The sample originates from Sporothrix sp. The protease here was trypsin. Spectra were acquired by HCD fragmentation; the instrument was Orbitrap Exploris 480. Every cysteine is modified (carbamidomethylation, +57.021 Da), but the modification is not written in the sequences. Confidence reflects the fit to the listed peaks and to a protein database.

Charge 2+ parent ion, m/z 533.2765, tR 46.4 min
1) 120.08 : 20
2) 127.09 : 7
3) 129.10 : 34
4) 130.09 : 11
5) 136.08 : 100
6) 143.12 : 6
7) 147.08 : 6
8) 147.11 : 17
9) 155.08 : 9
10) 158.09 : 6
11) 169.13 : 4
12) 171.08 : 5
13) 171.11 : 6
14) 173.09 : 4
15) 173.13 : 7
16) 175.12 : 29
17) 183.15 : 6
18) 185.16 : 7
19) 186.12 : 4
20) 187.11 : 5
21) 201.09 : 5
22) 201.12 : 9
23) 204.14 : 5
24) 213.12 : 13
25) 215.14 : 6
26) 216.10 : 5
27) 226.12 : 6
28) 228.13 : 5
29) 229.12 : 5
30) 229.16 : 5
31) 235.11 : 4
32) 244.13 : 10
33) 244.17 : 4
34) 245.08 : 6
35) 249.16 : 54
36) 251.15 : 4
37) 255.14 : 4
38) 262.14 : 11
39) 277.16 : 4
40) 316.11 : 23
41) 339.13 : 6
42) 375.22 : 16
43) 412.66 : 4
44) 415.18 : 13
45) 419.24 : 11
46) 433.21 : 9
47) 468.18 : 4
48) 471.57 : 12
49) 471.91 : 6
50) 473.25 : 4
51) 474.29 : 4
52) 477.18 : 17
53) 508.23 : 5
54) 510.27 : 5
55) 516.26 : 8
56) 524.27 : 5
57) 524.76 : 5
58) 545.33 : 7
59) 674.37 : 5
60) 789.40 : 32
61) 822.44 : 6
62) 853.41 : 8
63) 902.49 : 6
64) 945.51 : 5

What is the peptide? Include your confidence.
#1 YIDEAVLN[Deamidated]K, 0.99

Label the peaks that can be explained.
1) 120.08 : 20 [unknown]
2) 127.09 : 7 [unknown]
3) 129.10 : 34 [y1-H2O]
4) 130.09 : 11 [y1-NH3]
5) 136.08 : 100 [imm(Y)]
6) 143.12 : 6 [internal-AV-CO]
7) 147.08 : 6 [unknown]
8) 147.11 : 17 [y1]
9) 155.08 : 9 [unknown]
10) 158.09 : 6 [unknown]
11) 169.13 : 4 [unknown]
12) 171.08 : 5 [unknown]
13) 171.11 : 6 [internal-AV]
14) 173.09 : 4 [internal-EA-CO]
15) 173.13 : 7 [unknown]
16) 175.12 : 29 [unknown]
17) 183.15 : 6 [unknown]
18) 185.16 : 7 [unknown]
19) 186.12 : 4 [unknown]
20) 187.11 : 5 [unknown]
21) 201.09 : 5 [internal-EA]
22) 201.12 : 9 [internal-ID-CO]
23) 204.14 : 5 [unknown]
24) 213.12 : 13 [unknown]
25) 215.14 : 6 [unknown]
26) 216.10 : 5 [unknown]
27) 226.12 : 6 [unknown]
28) 228.13 : 5 [unknown]
29) 229.12 : 5 [internal-ID]
30) 229.16 : 5 [unknown]
31) 235.11 : 4 [unknown]
32) 244.13 : 10 [y2-H2O]
33) 244.17 : 4 [unknown]
34) 245.08 : 6 [internal-DE]
35) 249.16 : 54 [a2]
36) 251.15 : 4 [unknown]
37) 255.14 : 4 [unknown]
38) 262.14 : 11 [y2]
39) 277.16 : 4 [b2]
40) 316.11 : 23 [internal-DEA]
41) 339.13 : 6 [unknown]
42) 375.22 : 16 [y3]
43) 412.66 : 4 [unknown]
44) 415.18 : 13 [internal-DEAV]
45) 419.24 : 11 [unknown]
46) 433.21 : 9 [unknown]
47) 468.18 : 4 [unknown]
48) 471.57 : 12 [unknown]
49) 471.91 : 6 [unknown]
50) 473.25 : 4 [unknown]
51) 474.29 : 4 [y4]
52) 477.18 : 17 [unknown]
53) 508.23 : 5 [unknown]
54) 510.27 : 5 [unknown]
55) 516.26 : 8 [unknown]
56) 524.27 : 5 [precursor-H2O(2+)]
57) 524.76 : 5 [precursor-NH3(2+)]
58) 545.33 : 7 [y5]
59) 674.37 : 5 [y6]
60) 789.40 : 32 [y7]
61) 822.44 : 6 [unknown]
62) 853.41 : 8 [unknown]
63) 902.49 : 6 [y8]
64) 945.51 : 5 [unknown]

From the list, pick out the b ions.
b2.

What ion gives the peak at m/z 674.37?
m/z 674.37 is assigned as y6, that is, the last 6 residues (EAVLNK), charge 1+.

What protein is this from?
Xaa-Pro aminopeptidase (SEUCBS140593_008535, A0ABP0CM84, Sporothrix eucalyptigena), residues 427 to 435.